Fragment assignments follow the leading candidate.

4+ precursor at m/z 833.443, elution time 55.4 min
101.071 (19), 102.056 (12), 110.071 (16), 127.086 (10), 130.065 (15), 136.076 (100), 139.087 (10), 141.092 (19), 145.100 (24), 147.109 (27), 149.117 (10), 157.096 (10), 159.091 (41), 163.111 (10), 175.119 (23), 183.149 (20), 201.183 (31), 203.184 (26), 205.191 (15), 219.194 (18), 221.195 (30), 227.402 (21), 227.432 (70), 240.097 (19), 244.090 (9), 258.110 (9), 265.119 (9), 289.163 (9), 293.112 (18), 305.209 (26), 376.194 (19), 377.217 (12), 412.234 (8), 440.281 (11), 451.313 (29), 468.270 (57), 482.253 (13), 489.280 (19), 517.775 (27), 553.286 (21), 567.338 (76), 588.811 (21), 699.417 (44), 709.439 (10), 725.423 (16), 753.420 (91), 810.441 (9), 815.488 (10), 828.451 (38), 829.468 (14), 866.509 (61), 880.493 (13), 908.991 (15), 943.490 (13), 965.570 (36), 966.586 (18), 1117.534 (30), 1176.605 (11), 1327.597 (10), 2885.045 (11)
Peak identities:
175.12: y1 +R
289.16: y2 +N
376.19: y3 +S
489.28: y4 +L
699.42: y6 +PI
828.45: y7 +E
943.49: y8 +D
1117.53: y9 +C(pam)
880.49: y12(2+) +PLK(itraq8)
908.99: y13(2+) +G
468.27: b1 +(itraq8)-Y
567.34: b2 +V
753.42: b3 +W
866.51: b4 +L
965.57: b5 +V
810.44: y7-H2O
440.28: a1
725.42: a3
240.10: int. EQ-H2O
258.11: int. EQ
265.12: int. YE-CO
293.11: int. YE
101.07: Imm-Q
102.06: Imm-E
136.08: Imm-Y
159.09: Imm-W
Peptide call: (itraq8)-YVWLVYEQEGPLK(itraq8)C(pam)DEPILSNR - 90%
Modifications: an iTRAQ 8-plex tag on the N-terminus, an iTRAQ 8-plex tag on K13 and propionamide on C14
Molecular formula: C138[13C]14H236N36[15N]2O43S
Matched intensity: 56%
Backbone bonds with an ion: 15 of 21
Precursor neutral mass: 3329.743 Da

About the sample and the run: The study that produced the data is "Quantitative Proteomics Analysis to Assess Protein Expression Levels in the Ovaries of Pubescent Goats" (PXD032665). Sample origin: Capra hircus. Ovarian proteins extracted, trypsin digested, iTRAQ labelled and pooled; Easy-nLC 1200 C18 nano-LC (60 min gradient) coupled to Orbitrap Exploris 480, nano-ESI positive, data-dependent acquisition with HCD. Sample details: strain: Anhui white goat; material: ovary; itraq mix: prepubertal and pubertal ovaries. Enzyme: trypsin.